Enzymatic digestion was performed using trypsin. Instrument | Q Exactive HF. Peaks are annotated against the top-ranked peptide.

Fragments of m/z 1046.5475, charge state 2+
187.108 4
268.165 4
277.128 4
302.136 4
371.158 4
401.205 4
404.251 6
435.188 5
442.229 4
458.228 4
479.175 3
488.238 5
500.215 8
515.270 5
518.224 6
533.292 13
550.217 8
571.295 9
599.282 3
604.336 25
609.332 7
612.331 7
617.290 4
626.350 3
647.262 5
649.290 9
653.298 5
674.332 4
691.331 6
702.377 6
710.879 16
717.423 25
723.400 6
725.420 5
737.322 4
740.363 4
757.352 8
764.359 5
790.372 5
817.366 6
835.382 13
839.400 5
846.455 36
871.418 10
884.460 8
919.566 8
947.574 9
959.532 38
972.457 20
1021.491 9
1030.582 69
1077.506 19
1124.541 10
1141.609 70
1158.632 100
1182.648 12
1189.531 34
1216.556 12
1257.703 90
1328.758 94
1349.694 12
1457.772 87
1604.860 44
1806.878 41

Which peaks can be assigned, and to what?
- y_3, 404.251
- y_4, 533.292
- y_5, 604.336
- y_6, 717.423
- y_7, 846.455
- y_8, 959.532
- y_9, 1030.582
- y_10, 1158.632
- y_11, 1257.703
- y_12, 1328.758
- y_13, 1457.772
- y_14, 1604.860
- y_16, 1806.878
- b_2, 187.108
- b_4, 401.205
- b_5, 488.238
- b_7, 764.359
- b_8, 835.382
- y_10-NH3, 1141.609
- b_3-H2O, 268.165
- b_6-H2O, 617.290
- b_8-H2O, 817.366
- internal SVD, 302.136
- internal SFEA, 435.188
- internal QALE, 442.229
- internal AEKE, 458.228
- internal DSFE, 479.175

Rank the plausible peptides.
VSVDSFEAVQALELAEKEK
Est. probability: 0.99